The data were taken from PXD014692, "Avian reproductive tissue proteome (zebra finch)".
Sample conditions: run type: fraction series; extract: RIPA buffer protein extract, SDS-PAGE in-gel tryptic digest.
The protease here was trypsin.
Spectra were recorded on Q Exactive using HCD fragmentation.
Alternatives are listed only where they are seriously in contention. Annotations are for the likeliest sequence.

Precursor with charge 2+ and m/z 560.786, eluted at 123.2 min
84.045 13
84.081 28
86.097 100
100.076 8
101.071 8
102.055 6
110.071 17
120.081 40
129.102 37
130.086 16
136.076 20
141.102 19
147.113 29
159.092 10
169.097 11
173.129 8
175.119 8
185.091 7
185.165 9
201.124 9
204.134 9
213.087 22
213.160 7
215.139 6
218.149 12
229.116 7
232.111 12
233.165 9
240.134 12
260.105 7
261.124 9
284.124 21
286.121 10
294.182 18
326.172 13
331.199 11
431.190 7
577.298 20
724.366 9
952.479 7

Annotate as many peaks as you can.
| m/z | ion |
|---|---|
| 147.11 | y1 |
| 294.18 | y2 |
| 577.30 | y5 |
| 724.37 | y6 |
| 952.48 | y8 |
| 169.10 | b2 |
| 284.12 | b3 |
| 129.10 | y1-H2O |
| 130.09 | y1-NH3 |
| 141.10 | a2 |
| 185.09 | internal PD-CO |
| 201.12 | internal DL-CO |
| 213.09 | internal PD |
| 229.12 | internal DL |
| 326.17 | internal PDL |
| 431.19 | internal FPAD |
| 84.08 | K-NH3 immonium |
| 86.10 | L/I immonium |
| 120.08 | F immonium |

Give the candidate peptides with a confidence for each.
APDLFPADFK, 99%

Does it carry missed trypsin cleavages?
Count: 0.

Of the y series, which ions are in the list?
y1, y2, y5, y6 and y8.